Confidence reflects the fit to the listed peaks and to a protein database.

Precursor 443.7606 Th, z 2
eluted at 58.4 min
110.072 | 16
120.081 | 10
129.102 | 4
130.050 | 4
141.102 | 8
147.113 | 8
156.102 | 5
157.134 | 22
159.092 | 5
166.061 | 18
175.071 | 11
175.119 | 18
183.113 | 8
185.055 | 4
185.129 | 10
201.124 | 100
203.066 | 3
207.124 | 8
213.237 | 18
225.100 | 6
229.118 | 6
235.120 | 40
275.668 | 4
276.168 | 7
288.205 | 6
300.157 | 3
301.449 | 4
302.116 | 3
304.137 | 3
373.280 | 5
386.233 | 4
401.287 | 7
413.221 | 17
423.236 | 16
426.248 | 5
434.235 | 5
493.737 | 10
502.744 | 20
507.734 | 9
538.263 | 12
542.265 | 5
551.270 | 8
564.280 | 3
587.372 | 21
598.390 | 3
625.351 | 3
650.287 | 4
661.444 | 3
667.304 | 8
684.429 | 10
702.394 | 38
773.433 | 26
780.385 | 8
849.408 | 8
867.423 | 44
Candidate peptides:
1. LADWLIR (0.99)
Modifications: none; Theoretical neutral mass: 885.5072 Da; Explained intensity: 24%; Backbone bonds with an ion: 6 of 6; Protein match: Platelet glycoprotein 4 (cd36, Q6DHC7); Organism: Danio rerio; Measured neutral mass: 885.507 Da
Peak annotations: 702.394 y5 | 773.433 y6 | 157.134 a2 | 587.372 y4 | 175.119 y1 | 185.129 b2 | 401.287 y3 | 288.205 y2 | 159.092 immonium W | 300.157 b3
Probably mixed in: DLPHSLEDFTR, 3+, precursor 443.89. Ions: 229.118 b2 | 276.168 y2 | 423.236 y3 | 538.263 y4 | 667.304 y5 | 780.385 y6 | 867.423 y7

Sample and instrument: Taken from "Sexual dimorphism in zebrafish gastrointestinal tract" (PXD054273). The sample analysed here came from Danio rerio. Sample details: material: gastrointestinal tract. The protease here was trypsin. MS2 spectra: HCD, acquired on Q Exactive HF.